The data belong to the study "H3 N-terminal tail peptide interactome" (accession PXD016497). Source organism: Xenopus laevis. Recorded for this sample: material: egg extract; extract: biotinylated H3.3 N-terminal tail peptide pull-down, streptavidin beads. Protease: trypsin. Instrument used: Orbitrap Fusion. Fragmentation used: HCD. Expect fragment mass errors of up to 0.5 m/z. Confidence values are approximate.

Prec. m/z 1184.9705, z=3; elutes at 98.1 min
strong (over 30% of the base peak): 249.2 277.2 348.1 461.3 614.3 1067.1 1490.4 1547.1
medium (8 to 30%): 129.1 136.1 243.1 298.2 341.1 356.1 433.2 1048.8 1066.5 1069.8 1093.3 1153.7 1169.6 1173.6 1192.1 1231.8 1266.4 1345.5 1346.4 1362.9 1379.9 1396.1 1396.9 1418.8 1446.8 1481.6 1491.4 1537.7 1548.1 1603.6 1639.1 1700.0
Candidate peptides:
* YIAIISTTVETNDPEREIKPALELLEPIEQK (90%)
Mods: none
Matched intensity: 67%
Cleavages seen: 10 of 30
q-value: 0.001
Protein's organism: Xenopus laevis
Neutral mass: 3551.890 Da
Residues whose order the peaks leave open: Y1-I2, T8-E10, T11-D13, P14-K19, P20-E26, P27-K31
Interpreted peaks: y26(2+) at 1490.4 | b3 at 348.1 | y27(2+) at 1547.1 | b2 at 277.2 | y5 at 614.3 | y18(2+) at 1067.1 | b4 at 461.3 | a2 at 249.2 | y29(2+) at 1639.1 | y12 at 1379.9 | imm Y at 136.1 | y25(2+) at 1446.8 | y29(3+) at 1093.3 | y21(2+) at 1231.8 | y1-H2O at 129.1 | y28(2+) at 1603.6 | y27-H2O(2+) at 1537.7 | a4 at 433.2 | y24(2+) at 1396.1 | y12-NH3 at 1362.9